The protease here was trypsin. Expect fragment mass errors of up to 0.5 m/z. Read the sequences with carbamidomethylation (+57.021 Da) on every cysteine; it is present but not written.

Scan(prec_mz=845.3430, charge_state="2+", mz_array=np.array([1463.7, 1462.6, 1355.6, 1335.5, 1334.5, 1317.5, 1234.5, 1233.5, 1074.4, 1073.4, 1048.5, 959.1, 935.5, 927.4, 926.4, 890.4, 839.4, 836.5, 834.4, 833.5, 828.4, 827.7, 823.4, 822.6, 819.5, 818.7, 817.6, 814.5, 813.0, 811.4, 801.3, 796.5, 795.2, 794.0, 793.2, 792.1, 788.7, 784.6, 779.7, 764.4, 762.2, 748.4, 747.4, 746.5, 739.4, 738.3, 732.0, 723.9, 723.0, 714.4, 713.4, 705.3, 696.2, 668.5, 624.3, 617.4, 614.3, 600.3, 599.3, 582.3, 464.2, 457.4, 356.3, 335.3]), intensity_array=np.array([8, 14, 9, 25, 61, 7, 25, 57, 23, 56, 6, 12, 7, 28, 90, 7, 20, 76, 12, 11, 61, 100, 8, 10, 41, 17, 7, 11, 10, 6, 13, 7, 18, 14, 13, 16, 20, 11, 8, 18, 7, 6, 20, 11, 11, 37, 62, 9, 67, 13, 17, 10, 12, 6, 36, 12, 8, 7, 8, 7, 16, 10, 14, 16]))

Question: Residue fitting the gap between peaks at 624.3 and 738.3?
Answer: It works out to 114.0, which fits asparagine (N) (residue mass 114.0).

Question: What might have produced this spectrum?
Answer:
  NLQTCFSTNCECR | 99%

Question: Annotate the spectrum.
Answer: 335.3 (y2) | 464.2 (y3) | 624.3 (y4) | 738.3 (y5) | 839.4 (y6) | 926.4 (y7) | 1073.4 (y8) | 1233.5 (y9) | 1334.5 (y10) | 1462.6 (y11) | 732.0 (y11^2+) | 356.3 (b3) | 457.4 (b4) | 764.4 (b6) | 1355.6 (b11) | 1317.5 (y10-17) | 723.0 (y11-18^2+) | 599.3 (b5-18) | 747.4 (b6-17) | 833.5 (b7-18) | 834.4 (b7-17) | 935.5 (b8-17) | 1048.5 (b9-18) | 617.4 (b5 or y9^2+) | 836.5 (precursor-18^2+) | 739.4 (y5 isotope) | 748.4 (b6-17 isotope) | 927.4 (y7 isotope) | 1074.4 (y8 isotope) | 1234.5 (y9 isotope) | 1335.5 (y10 isotope) | 1463.7 (y11 isotope)

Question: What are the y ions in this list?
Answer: y2, y3, y4, y5, y6, y7, y8, y9, y10 and y11.

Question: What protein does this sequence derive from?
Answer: VWFA domain-containing protein (A0A8W8MZW5), residues 978 to 990 (other genes whose proteins hold it: 1).

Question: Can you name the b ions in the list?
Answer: b3, b4, b6 and b11.

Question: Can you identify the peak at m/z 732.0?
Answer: It is y11^2+ at m/z 732.0: the last 11 residues (QTCFSTNCECR), charge 2+.